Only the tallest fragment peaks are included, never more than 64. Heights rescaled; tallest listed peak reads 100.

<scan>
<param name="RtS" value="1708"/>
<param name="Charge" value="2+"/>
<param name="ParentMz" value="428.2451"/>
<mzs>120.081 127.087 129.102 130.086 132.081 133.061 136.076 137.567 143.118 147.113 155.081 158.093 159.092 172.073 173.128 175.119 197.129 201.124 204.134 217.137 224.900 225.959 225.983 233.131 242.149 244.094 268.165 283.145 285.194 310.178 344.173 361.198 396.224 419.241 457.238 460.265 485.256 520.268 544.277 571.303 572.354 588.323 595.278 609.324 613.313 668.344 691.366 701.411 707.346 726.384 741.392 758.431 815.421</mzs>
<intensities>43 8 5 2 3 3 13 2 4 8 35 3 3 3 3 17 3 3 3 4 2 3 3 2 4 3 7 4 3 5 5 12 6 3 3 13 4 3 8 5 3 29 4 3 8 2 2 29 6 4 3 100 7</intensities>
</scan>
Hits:
1. PGLQVWR (0.99)
Modified residues: none; Precursor error: -0.7 ppm; Share of listed intensity explained: 60%; Bonds covered: 6 of 6; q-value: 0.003; Neutral mass: 854.476 Da; Peptide ends: one end was not made by the enzyme
Interpreted peaks: a(2) at 127.087, b(2) at 155.081, y(1)-NH3 at 158.093, imm. W at 159.092, y(1) at 175.119, int LQ at 242.149, b(3) at 268.165, y(2)-NH3 at 344.173, y(2) at 361.198, b(4) at 396.224, precursor-H2O(2+) at 419.241, y(3) at 460.265, y(4)-NH3 at 571.303, y(4) at 588.323, y(5) at 701.411, y(6) at 758.431

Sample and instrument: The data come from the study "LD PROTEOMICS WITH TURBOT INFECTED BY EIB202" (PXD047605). The biological material was derived from Scophthalmus maximus. Conditions of this sample: material: liver lipid droplets; time: 48 hours post-injection; treatment: PBS injection (control). The enzyme used for digestion was trypsin. Mass spectrometer Q Exactive HF, fragmentation HCD.